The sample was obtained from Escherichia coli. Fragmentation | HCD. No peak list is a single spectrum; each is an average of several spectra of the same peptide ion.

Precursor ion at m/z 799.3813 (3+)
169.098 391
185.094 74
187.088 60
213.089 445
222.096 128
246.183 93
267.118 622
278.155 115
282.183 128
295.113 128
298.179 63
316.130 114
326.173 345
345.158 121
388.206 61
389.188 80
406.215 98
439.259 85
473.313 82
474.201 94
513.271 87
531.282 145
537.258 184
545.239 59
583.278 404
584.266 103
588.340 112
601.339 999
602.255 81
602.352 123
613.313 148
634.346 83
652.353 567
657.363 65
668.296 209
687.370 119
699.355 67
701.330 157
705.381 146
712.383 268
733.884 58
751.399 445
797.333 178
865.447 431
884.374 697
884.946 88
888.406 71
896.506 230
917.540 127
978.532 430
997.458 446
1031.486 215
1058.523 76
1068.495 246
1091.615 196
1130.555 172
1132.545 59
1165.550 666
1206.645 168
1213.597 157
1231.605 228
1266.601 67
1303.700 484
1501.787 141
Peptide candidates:
1. SAWEAGVKSDVTPALSEMMQMK	confident
Molecular formula: C102H166N26O34S3; Monoisotopic mass: 2395.1222 Da; Matched intensity: 35%; Bond coverage: 15 of 21; From protein: Ancillary SecYEG translocon subunit (yfgM, P76576); Protein's organism: Escherichia coli; Order not shown by the fragments: S1-W3, K8-D10, S16-E17, M21-K22
Marked peaks:
y2: 278.16
internal PAL: 282.18
internal VTP: 298.18
b3: 345.16
y3-H2O: 388.21
y3-NH3: 389.19
y3: 406.22
b4: 474.20
y4: 537.26
b5: 545.24
y10^2: 583.28
b6: 602.26
y5: 668.30
b7: 701.33
y7: 884.37
y8: 997.46
b10: 1031.49
y9: 1068.50
b11: 1130.56
y10: 1165.55
b12-H2O: 1213.60
b12: 1231.61
y11: 1266.60